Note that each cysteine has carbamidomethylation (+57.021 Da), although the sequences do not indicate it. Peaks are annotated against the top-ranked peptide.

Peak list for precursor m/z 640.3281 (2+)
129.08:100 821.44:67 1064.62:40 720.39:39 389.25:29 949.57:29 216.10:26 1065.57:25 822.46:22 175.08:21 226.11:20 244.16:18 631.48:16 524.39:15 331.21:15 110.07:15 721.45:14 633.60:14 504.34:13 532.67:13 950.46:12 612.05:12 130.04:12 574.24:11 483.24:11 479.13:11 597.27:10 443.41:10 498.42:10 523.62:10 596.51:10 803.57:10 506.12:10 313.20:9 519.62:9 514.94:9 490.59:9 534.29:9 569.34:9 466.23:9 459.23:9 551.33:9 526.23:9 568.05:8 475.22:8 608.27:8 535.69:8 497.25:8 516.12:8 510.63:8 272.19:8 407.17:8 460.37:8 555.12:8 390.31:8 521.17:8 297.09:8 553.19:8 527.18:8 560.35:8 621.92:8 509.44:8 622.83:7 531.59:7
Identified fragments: y1 (175.08), y3 (389.25), y4 (504.34), y6 (720.39), y7 (821.44), y8 (949.57), y9 (1064.62), b2 (216.10), b3 (331.21), b4 (459.23), b5 (560.35), b3-H2O (313.20), parent-H2O++ (631.48), y3 isotope (390.31), y6 isotope (721.45), y7 isotope (822.46), y8 isotope (950.46), y9 isotope (1065.57)
Matches: {"SKDKTSEDTIR": 0.99}
Elemental formula: C51H90N16O22
Precursor error: +0.1 ppm
Share of listed intensity explained: 42%
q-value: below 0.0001
Residues whose order the peaks leave open: S1-K2, S6-E7, T9-I10

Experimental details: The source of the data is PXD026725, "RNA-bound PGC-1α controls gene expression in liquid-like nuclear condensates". Sample from Mus musculus. enzyme=trypsin. Fragment m/z values are accurate only to about 0.5.